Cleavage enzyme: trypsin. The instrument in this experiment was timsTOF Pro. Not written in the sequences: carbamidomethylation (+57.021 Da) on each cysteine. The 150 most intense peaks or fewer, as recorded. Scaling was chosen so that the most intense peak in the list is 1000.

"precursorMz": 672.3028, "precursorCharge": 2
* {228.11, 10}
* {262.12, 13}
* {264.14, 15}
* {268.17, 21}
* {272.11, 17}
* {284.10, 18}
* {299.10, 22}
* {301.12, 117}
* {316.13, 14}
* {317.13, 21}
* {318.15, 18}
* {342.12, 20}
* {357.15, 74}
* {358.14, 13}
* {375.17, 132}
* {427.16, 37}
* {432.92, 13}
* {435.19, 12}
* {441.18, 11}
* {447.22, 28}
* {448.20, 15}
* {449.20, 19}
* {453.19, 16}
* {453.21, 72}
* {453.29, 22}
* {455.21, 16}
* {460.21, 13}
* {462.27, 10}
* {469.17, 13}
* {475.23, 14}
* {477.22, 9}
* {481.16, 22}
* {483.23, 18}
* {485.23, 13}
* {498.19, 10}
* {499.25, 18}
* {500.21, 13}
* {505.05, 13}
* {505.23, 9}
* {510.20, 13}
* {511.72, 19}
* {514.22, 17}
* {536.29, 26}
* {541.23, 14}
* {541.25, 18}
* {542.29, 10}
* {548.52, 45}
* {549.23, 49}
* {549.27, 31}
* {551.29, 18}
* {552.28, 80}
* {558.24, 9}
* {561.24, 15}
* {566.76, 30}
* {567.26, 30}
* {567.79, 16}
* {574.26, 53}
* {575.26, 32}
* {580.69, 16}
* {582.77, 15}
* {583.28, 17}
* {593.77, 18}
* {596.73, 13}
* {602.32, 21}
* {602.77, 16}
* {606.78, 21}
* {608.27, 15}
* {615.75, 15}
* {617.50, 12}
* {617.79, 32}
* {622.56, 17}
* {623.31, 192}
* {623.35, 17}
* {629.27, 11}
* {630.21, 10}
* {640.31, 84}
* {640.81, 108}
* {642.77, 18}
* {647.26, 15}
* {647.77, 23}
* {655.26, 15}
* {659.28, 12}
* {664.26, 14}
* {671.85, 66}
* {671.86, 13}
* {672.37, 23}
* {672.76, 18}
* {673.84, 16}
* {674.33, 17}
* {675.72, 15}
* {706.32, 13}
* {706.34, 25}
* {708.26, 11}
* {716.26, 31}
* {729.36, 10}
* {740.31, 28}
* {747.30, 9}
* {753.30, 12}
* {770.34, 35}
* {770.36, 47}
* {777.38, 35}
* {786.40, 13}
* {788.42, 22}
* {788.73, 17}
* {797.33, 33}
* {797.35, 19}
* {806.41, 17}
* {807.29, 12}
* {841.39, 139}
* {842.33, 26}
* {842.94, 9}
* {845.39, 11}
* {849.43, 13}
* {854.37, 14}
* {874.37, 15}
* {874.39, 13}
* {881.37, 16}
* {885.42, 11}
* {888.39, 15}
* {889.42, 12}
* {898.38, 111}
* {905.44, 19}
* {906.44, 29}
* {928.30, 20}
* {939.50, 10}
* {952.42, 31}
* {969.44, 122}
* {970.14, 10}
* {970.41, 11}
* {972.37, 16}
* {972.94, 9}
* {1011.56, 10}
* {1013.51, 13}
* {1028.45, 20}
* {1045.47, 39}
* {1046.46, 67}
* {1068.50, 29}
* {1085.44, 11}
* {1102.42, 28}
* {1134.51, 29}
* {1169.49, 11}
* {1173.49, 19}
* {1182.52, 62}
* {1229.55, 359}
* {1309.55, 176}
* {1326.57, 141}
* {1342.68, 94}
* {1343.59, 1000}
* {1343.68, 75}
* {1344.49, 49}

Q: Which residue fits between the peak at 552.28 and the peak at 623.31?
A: The spacing comes out at 71.03. That corresponds to alanine (A), residue mass 71.04.

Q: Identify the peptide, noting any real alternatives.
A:
1) NPYQAM[Oxidation]AVYDR	99%

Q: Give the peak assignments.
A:
318.15 → int. M[Oxidation]AV
357.15 → b3-H2O+
358.14 → b3-NH3+
375.17 → b3+
435.19 → y3-H2O+
453.21 → y3+
485.23 → y8++
510.20 → int. YQAM[Oxidation]
552.28 → y4+
558.24 → y9-NH3++
566.76 → y9++
567.26 → y9++ 13C
574.26 → b5+
575.26 → b5+ 13C
606.78 → y10-NH3++
623.31 → y5+
640.31 → parent-CH4SO++
640.81 → parent-CH4SO++ 13C
770.34 → y6+
777.38 → y7-CH4SO+
841.39 → y7+
874.37 → b8-NH3+
905.44 → y8-CH4SO+
952.42 → y8-NH3+
969.44 → y8+
1068.50 → y9-CH4SO+
1169.49 → b10+
1229.55 → y10+

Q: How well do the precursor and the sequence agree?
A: Error -4.9 ppm vs. calculated m/z 672.3061.

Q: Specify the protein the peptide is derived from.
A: Uncharacterized protein (Amuc_1473, B2UL22), residues 173 to 183.

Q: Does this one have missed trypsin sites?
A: No, none.

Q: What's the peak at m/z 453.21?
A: m/z 453.21 is y3+: the last 3 residues (YDR), charge 1+.